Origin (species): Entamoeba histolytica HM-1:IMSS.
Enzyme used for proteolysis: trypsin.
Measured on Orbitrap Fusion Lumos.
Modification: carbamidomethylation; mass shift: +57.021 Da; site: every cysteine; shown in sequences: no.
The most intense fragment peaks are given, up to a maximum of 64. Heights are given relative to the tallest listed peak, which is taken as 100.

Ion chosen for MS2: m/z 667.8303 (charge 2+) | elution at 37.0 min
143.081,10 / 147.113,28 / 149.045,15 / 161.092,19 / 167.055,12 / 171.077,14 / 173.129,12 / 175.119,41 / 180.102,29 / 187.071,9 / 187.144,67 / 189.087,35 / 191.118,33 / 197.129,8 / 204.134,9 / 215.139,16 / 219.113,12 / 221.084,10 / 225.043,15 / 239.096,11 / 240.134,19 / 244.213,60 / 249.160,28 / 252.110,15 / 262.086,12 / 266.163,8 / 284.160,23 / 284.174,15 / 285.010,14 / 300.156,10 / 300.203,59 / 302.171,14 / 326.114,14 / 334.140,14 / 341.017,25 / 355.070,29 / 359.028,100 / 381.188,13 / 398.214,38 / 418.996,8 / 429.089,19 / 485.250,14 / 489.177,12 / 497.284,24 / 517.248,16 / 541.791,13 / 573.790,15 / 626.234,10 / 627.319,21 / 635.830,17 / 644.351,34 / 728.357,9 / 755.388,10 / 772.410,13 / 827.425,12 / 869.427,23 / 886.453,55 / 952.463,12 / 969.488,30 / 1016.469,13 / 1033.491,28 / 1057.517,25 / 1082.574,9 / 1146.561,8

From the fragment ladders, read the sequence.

The precursor ion (m/z 667.8303, charge 2+) has a neutral mass of 1333.646 Da.

y ions in order from the C-terminus, measured from water plus a proton (19.018):
y1 147.113: +128.095 = K
y2 284.174: +137.061 = H
y3 398.214: +114.040 = N
y4 497.284: +99.070 = V
y5 644.351: +147.067 = F
y6 772.410: +128.059 = Q
y7 886.453: +114.043 = N
y8 1033.491: +147.038 = M(+15.99)
What is left from the last y ion to MH+: 301.16 = a gap, left open

From a start of one proton (1.007), the b ions read from the N-terminal end:
b2 189.087: +188.080 = a gap, perhaps G + M, or S + T
b3 302.171: +113.084 = L/I

Putting the steps together: [gap 188.080]LM[+15.9949]NQFVNHK. This is not a full sequence. I and L are not distinguished.

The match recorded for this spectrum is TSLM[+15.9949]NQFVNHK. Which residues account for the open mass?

188.080 = TS (calculated 188.080)
Whole peptide: calculated 1333.645 Da, measured 1333.646.

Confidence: almost certain, 99%
Annotation:
  147.113 y1
  161.092 a2
  171.077 b2-H2O
  189.087 b2
  266.163 y2-H2O
  284.160 b3-H2O
  284.174 y2
  302.171 b3
  381.188 y3-NH3
  398.214 y3
  485.250 y8-CH4SO 2+
  497.284 y4
  517.248 y8 2+
  541.791 y9-CH4SO 2+
  573.790 y9 2+
  627.319 y5-NH3
  635.830 parent-CH4SO 2+
  644.351 y5
  755.388 y6-NH3
  772.410 y6
  869.427 y7-NH3
  886.453 y7
  969.488 y8-CH4SO
  1016.469 y8-NH3
  1033.491 y8
  1082.574 y9-CH4SO